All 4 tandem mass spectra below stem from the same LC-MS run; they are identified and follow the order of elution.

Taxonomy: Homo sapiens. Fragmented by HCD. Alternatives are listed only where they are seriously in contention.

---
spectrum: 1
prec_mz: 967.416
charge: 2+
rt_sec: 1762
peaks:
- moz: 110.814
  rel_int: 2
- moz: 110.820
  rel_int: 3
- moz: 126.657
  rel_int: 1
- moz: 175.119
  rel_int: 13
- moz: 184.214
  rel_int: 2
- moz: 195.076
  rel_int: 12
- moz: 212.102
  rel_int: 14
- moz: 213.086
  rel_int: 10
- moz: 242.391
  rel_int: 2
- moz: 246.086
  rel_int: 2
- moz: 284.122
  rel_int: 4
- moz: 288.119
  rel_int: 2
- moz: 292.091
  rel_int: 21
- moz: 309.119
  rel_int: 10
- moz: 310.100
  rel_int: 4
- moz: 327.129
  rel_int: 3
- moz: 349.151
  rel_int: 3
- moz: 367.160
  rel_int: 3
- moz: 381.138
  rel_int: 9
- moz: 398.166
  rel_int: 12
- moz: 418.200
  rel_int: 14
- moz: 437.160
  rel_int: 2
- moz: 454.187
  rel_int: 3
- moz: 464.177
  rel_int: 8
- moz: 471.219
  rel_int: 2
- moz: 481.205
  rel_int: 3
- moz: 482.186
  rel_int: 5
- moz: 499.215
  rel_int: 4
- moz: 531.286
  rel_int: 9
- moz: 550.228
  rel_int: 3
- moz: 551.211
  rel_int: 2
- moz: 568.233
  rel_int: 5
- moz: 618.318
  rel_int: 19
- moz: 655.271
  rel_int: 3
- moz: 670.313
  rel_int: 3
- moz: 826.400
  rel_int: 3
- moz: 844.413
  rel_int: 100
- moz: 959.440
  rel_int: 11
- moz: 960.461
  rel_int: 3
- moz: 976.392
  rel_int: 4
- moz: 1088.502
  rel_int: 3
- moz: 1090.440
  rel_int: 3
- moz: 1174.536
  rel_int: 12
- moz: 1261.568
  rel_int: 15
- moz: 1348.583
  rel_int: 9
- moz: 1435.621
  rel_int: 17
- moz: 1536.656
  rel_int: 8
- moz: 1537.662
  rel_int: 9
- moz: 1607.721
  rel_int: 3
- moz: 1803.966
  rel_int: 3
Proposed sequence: NPN[+0.9840]ATSSSSQDPESLQDR, probability 85%; or N[+0.9840]PNATSSSSQDPESLQDR, probability 10%
Monoisotopic mass: 1932.8297 Da
Taxon: Homo sapiens
Precursor neutral mass: 1932.817 Da
Peaks accounted for (best match): [(175.119, "y(1)"), (195.076, "b(2)-NH3"), (212.102, "b(2)"), (213.086, "int PN[+0.9840]"), (284.122, "int PN[+0.9840]A"), (288.119, "int N[+0.9840]AT"), (309.119, "b(3)-H2O"), (310.100, "b(3)-NH3"), (327.129, "b(3)"), (381.138, "b(4)-NH3"), (398.166, "b(4)"), (418.200, "y(3)"), (471.219, "a(5)"), (481.205, "b(5)-H2O"), (482.186, "b(5)-NH3"), (499.215, "b(5)"), (531.286, "y(4)"), (568.233, "b(6)-H2O"), (618.318, "y(5)"), (655.271, "b(7)-H2O"), (826.400, "y(7)-H2O"), (844.413, "y(7)"), (959.440, "y(8)"), (1090.440, "b(11)"), (1174.536, "y(10)"), (1261.568, "y(11)"), (1348.583, "y(12)"), (1435.621, "y(13)"), (1536.656, "y(14)"), (1537.662, "y(14) isotope"), (1607.721, "y(15)")]

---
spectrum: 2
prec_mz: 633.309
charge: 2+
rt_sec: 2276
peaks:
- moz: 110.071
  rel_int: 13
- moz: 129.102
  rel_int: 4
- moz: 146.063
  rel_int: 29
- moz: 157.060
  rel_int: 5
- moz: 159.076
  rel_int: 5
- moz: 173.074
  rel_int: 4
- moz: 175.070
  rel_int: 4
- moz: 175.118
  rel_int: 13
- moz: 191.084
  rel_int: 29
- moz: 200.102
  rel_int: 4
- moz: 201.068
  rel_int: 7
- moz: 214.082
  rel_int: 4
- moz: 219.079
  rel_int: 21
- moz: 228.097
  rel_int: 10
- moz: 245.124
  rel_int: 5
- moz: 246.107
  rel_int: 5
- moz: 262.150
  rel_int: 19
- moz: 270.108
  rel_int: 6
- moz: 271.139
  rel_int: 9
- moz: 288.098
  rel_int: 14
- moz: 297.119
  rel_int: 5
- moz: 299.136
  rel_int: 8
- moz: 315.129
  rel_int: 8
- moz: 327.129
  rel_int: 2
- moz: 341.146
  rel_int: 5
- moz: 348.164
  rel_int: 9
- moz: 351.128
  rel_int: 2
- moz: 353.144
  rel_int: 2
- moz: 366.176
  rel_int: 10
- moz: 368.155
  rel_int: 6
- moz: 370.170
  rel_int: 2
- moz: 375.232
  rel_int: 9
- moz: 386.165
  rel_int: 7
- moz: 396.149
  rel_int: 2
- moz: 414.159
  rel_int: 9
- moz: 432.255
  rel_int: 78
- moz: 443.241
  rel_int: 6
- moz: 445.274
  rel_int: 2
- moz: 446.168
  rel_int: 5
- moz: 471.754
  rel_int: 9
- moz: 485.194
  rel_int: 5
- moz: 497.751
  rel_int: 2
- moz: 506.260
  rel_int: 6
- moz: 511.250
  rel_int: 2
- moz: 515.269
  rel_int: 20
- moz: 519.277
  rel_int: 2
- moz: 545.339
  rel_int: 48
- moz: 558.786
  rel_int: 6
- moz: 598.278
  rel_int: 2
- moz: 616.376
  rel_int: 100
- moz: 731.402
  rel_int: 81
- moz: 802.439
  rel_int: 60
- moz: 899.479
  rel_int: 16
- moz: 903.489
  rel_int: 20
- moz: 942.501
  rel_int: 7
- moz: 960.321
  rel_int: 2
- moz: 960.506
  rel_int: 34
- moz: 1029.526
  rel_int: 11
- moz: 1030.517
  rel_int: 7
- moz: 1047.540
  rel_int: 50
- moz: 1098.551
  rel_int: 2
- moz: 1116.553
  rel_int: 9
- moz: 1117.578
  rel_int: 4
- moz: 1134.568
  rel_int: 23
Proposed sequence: MSSGTADALGLSR, probability 99%
Monoisotopic mass: 1264.6082 Da
Taxon: Homo sapiens
Precursor neutral mass: 1264.603 Da
Peaks accounted for: [(157.060, "int SS-H2O"), (159.076, "int GT"), (175.070, "int SS"), (175.118, "y(1)"), (191.084, "a(2)"), (201.068, "b(2)-H2O"), (219.079, "b(2)"), (228.097, "int SGT-H2O"), (245.124, "y(2)-NH3"), (246.107, "int SGT"), (262.150, "y(2)"), (288.098, "b(3)-H2O"), (375.232, "y(3)"), (432.255, "y(4)"), (443.241, "y(9)-H2O^2"), (446.168, "b(5)-H2O"), (471.754, "y(10)-H2O^2"), (515.269, "y(11)-H2O^2"), (545.339, "y(5)"), (558.786, "y(12)-H2O^2"), (616.376, "y(6)"), (731.402, "y(7)"), (802.439, "y(8)"), (903.489, "y(9)"), (942.501, "y(10)-H2O"), (960.506, "y(10)"), (1029.526, "y(11)-H2O"), (1030.517, "y(11)-NH3"), (1047.540, "y(11)"), (1116.553, "y(12)-H2O"), (1134.568, "y(12)")]

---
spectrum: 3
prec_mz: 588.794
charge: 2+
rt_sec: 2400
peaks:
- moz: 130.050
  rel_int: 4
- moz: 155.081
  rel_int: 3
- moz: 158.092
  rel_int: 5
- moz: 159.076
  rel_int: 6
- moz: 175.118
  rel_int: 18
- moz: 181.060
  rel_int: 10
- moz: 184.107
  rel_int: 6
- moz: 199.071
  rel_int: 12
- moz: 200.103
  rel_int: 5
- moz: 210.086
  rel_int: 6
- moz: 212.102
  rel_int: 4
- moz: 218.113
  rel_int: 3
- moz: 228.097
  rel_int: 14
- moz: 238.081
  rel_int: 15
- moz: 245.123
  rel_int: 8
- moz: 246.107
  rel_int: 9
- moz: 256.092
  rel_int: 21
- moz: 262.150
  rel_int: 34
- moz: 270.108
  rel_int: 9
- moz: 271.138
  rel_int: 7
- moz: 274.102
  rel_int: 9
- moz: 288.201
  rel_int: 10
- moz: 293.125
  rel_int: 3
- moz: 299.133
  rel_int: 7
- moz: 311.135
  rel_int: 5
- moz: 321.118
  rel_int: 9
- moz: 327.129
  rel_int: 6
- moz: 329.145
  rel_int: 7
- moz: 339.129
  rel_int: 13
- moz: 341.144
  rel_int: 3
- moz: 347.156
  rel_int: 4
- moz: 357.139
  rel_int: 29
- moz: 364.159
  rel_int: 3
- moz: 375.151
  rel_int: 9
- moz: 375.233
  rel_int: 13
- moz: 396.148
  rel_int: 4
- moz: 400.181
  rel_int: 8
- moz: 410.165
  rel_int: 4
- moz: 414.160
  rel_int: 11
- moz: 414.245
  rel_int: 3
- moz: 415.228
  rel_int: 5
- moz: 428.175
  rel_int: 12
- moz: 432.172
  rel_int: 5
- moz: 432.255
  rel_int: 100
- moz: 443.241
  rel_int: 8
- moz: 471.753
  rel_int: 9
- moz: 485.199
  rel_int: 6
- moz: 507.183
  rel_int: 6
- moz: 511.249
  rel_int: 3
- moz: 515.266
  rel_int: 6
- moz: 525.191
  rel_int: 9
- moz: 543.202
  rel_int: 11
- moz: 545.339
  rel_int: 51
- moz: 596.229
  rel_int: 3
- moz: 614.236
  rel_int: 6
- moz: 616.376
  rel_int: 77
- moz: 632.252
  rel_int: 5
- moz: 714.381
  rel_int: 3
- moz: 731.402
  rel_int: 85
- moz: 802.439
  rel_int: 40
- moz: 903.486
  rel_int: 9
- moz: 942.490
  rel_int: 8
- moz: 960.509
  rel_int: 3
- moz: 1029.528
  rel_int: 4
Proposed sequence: [+42.0106]-SSGTADALGLSR, probability 99%
Monoisotopic mass: 1175.5782 Da
Taxon: Homo sapiens
Precursor neutral mass: 1175.573 Da
Peaks accounted for: [(130.050, "b(1)"), (158.092, "y(1)-NH3"), (159.076, "int GT"), (175.118, "y(1)"), (199.071, "b(2)-H2O"), (245.123, "y(2)-NH3"), (246.107, "a(3)"), (256.092, "b(3)-H2O"), (262.150, "y(2)"), (274.102, "b(3)"), (347.156, "a(4)"), (357.139, "b(4)-H2O"), (375.151, "b(4)"), (375.233, "y(3)"), (414.245, "y(4)-H2O"), (415.228, "y(4)-NH3"), (428.175, "b(5)-H2O"), (432.255, "y(4)"), (443.241, "y(9)-H2O^2"), (471.753, "y(10)-H2O^2"), (515.266, "y(11)-H2O^2"), (543.202, "b(6)-H2O"), (545.339, "y(5)"), (614.236, "b(7)-H2O"), (616.376, "y(6)"), (632.252, "b(7)"), (714.381, "y(7)-NH3"), (731.402, "y(7)"), (802.439, "y(8)"), (903.486, "y(9)"), (942.490, "y(10)-H2O"), (960.509, "y(10)"), (1029.528, "y(11)-H2O")]

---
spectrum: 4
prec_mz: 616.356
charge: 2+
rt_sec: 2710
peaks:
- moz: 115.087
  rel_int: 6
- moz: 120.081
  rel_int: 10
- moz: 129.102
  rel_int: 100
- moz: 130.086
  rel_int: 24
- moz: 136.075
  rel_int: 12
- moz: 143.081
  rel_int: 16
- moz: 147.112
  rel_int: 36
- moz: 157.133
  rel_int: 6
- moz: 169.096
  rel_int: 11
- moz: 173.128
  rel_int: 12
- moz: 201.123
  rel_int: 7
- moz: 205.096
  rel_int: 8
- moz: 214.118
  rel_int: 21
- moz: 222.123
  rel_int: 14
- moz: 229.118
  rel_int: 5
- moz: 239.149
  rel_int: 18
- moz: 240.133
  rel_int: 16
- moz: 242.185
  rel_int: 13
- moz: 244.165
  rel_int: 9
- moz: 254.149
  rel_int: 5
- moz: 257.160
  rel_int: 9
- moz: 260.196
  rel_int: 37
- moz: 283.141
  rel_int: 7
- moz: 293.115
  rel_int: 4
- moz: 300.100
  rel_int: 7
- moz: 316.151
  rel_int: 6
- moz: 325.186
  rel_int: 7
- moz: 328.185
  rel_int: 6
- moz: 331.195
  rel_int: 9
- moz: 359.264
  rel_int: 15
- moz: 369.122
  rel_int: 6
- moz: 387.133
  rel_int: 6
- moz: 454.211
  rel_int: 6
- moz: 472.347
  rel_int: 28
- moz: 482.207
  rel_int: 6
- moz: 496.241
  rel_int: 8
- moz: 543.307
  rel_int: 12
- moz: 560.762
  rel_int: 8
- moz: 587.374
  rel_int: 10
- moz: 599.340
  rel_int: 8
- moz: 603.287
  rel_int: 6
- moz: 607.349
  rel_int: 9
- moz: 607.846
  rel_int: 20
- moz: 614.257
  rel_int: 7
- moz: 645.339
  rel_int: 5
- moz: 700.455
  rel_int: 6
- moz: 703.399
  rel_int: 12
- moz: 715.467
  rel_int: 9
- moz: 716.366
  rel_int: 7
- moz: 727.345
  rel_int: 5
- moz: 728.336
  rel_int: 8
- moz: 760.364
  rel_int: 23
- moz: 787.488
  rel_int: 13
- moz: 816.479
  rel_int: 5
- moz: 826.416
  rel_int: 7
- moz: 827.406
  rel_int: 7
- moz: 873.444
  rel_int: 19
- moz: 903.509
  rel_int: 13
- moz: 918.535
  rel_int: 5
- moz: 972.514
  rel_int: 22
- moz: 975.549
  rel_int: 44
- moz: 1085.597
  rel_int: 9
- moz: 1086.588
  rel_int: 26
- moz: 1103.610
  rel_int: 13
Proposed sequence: KQGMSLDIVLK, probability 99%
Monoisotopic mass: 1230.7006 Da
Taxon: Homo sapiens
Precursor neutral mass: 1230.697 Da
Peaks accounted for: [(129.102, "y(1)-H2O"), (130.086, "y(1)-NH3"), (147.112, "y(1)"), (173.128, "int SL-CO"), (201.123, "int SL"), (229.118, "int LD"), (239.149, "b(2)-H2O"), (240.133, "b(2)-NH3"), (242.185, "y(2)-H2O"), (257.160, "b(2)"), (260.196, "y(2)"), (316.151, "int SLD"), (328.185, "int DIV"), (359.264, "y(3)"), (472.347, "y(4)"), (543.307, "b(10)^2"), (587.374, "y(5)"), (607.349, "precursor-H2O^2"), (607.846, "precursor-NH3^2"), (645.339, "b(6)"), (700.455, "y(6)"), (760.364, "b(7)"), (787.488, "y(7)"), (873.444, "b(8)"), (918.535, "y(8)"), (972.514, "b(9)"), (975.549, "y(9)"), (1085.597, "b(10)"), (1086.588, "y(10)-NH3"), (1103.610, "y(10)")]